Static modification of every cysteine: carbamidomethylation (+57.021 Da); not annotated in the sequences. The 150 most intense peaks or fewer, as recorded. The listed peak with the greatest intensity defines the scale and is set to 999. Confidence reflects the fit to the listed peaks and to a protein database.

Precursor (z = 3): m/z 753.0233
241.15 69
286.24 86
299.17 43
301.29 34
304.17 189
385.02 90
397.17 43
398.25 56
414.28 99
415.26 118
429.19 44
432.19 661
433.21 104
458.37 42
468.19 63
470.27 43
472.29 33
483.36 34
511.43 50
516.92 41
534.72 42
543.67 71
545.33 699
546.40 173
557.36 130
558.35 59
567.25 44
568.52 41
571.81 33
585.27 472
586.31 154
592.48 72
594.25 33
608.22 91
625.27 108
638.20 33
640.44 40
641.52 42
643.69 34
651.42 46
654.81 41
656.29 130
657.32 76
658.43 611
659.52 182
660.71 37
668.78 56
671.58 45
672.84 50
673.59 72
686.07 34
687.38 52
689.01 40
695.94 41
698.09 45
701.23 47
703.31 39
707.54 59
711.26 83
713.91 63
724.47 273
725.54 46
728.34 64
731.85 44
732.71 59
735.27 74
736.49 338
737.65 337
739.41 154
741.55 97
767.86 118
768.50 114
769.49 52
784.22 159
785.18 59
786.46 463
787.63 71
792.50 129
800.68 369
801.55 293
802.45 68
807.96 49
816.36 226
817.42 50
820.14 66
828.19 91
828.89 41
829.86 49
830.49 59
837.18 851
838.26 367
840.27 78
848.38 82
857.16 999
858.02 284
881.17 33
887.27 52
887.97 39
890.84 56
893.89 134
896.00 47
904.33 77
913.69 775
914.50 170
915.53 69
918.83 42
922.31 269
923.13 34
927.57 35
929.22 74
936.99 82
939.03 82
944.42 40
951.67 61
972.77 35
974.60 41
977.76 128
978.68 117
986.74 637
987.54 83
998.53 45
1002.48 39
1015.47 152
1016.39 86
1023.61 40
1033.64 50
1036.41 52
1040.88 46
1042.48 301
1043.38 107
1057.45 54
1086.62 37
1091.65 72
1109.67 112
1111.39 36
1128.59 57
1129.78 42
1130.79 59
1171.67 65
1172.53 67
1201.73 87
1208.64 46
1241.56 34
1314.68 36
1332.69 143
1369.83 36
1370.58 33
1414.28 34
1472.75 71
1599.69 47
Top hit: DAVEGIAQEEENDAQLLQER
Match probability: 0.99
Other contenders: nothing close
Modifications: none; Molecular formula: C92H149N27O39; Calculated mass: 2256.0506 Da; Precursor mass error: -1.1 ppm; Matched intensity: 53%; Bonds covered: 13 of 19; From protein: Enoyl-CoA hydratase/isomerase domain-containing protein (Tb11.01.1910, Q383R4); Location: 1052-1071; Taxon: Trypanosoma brucei; Order taken from the database: D1-V3, Q8-E9, N12-A14, E19-R20
Explained peaks:
286.24  b3
304.17  y2
397.17  b4-18
414.28  y3-18
415.26  b4
432.19  y3
433.21  y3+i
472.29  b5
545.33  y4
546.40  y4+i
567.25  b6-18
585.27  b6
608.22  y10^2
656.29  b7
658.43  y5
659.52  y5+i
672.84  y11^2
736.49  b14^2
768.50  y6-18
786.46  y6
787.63  y6+i
792.50  y13-18^2
800.68  b15^2
837.18  y14^2
857.16  b16^2
893.89  y15^2
913.69  b17^2
922.31  y16^2
977.76  b18^2 or y17-18^2
986.74  y17^2
1042.48  b10
1043.38  b10+i
1086.62  y9
1599.69  b15

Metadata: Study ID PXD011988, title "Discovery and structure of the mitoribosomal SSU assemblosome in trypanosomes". This one is from Trypanosoma brucei brucei TREU927. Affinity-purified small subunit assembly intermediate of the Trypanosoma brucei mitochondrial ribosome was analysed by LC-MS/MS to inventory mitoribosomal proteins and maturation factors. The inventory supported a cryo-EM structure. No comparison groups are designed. Sample conditions: strain: TREU927; material: affinity-purified mitoribosomal small subunit assembly intermediate. Protein digestion was performed with trypsin. Acquisition was done on LTQ Orbitrap Elite. Expect fragment mass errors of up to 0.5 m/z.